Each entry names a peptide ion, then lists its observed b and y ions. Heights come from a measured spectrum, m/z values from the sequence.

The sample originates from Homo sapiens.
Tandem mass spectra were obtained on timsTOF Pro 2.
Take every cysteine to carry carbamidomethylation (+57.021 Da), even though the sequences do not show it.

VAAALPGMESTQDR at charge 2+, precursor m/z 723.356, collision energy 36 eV
242.1499	23	b_3
290.1459	12	y_2
313.1870	16	b_4
426.2711	50	b_5
519.2521	9	y_4
523.3239	27	b_6
580.3453	16	b_7
606.2842	7	y_5
735.3268	13	y_6
840.4284	10	b_9
866.3672	15	y_7
923.3887	15	y_8
1020.4415	100	y_9
1133.5255	16	y_10
1204.5626	12	y_11
1275.5997	5	y_12

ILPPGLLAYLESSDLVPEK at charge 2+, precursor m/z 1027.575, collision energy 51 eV
373.2082	75	y_3
472.2766	100	y_4
478.3024	90	b_5
591.3865	19	b_6
704.4705	48	b_7
938.5710	32	b_9
1116.5782	45	y_10
1279.6416	20	y_11

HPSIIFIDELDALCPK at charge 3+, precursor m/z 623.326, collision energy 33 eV
517.2803	49	y_4
548.3191	46	b_5
695.3875	96	b_6
703.3444	100	y_6
816.4284	62	y_7
1052.5411	18	b_9

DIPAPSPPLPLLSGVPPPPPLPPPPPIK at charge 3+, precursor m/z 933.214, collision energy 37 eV
454.3024	48	y_4
526.8288	39	y_10(2+)
575.3552	51	y_11(2+)
623.8815	49	y_12(2+)
672.4079	100	y_13(2+)
745.4607	30	y_7
888.4825	43	b_9
1149.7030	32	y_11
1246.7559	32	y_12
1343.8086	11	y_13
1355.7570	4	b_14

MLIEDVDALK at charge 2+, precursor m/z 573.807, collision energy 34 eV
260.1969	29	y_2
331.2340	30	y_3
446.2609	35	y_4
545.3293	38	y_5
660.3563	18	y_6
789.3989	100	y_7
902.4829	98	y_8
1015.5670	45	y_9

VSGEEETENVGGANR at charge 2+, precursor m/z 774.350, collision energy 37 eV
474.2419	100	y_5
631.2570	25	b_6
687.3533	48	y_7
732.3046	14	b_7
816.3959	66	y_8
861.3472	50	b_8
917.4435	12	y_9
1175.5287	47	y_11

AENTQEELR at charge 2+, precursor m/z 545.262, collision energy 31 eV
315.1299	45	b_3
546.2882	100	y_4
673.2787	34	b_6
674.3468	96	y_5
775.3945	77	y_6
889.4374	40	y_7
1018.4800	46	y_8

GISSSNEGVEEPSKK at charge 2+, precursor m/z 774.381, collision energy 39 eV
362.2398	54	y_3
459.2926	53	y_4
546.2518	47	b_6
675.2944	33	b_7
717.3777	63	y_6
732.3159	24	b_8
816.4462	100	y_7
873.4677	33	y_8
960.4269	63	b_10
1377.6492	52	y_13